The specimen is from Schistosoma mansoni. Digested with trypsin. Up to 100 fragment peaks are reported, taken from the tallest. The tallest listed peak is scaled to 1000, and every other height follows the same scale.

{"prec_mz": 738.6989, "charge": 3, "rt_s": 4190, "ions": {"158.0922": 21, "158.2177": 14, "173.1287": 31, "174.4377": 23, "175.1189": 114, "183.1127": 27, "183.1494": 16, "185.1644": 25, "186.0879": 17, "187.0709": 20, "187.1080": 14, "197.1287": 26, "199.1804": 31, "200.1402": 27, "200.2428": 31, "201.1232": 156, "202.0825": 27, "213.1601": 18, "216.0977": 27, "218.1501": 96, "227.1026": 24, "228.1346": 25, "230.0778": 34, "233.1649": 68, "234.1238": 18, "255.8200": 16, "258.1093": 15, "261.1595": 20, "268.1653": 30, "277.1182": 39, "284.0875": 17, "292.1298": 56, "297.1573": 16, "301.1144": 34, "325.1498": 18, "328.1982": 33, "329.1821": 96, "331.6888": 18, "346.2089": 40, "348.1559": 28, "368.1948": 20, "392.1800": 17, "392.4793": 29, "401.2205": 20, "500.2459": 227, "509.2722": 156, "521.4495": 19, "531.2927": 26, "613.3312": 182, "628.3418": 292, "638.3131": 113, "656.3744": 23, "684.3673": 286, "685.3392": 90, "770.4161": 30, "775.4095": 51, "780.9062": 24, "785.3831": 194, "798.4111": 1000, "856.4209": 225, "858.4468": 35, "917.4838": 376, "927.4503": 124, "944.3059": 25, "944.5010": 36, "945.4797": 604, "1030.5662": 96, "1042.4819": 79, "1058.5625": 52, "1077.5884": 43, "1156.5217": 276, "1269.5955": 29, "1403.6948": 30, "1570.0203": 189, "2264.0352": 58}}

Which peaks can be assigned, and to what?
218.1501	y2
346.2089	y3
509.2722	y4
638.3131	y5
785.3831	y6
856.4209	y7
927.4503	y8
1042.4819	y9
1156.5217	y10
500.2459	b4
613.3312	b5
684.3673	b6
798.4111	b7
945.4797	b8
1058.5625	b9
200.1402	y2-H2O
201.1232	y2-NH3
328.1982	y3-H2O
329.1821	y3-NH3
368.1948	b3-NH3
656.3744	a6
770.4161	a7
917.4838	a8
1030.5662	a9
158.0922	internal AN-CO
186.0879	internal AN
187.0709	internal DA
202.0825	internal ND-CO
228.1346	internal IN
230.0778	internal ND
233.1649	internal FI-CO
258.1093	internal DAA
261.1595	internal FI
277.1182	internal FE
292.1298	internal YQ
301.1144	internal NDA
348.1559	internal AFE

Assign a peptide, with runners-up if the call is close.
RDIDLANFINDAAFEYQAK (confidence 99%)

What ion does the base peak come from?
Assignment for m/z 798.4111: b7, i.e. the first 7 residues (RDIDLAN), charge 1+.

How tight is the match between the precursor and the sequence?
Theoretical m/z = 738.6990, thus error = -0.2 ppm.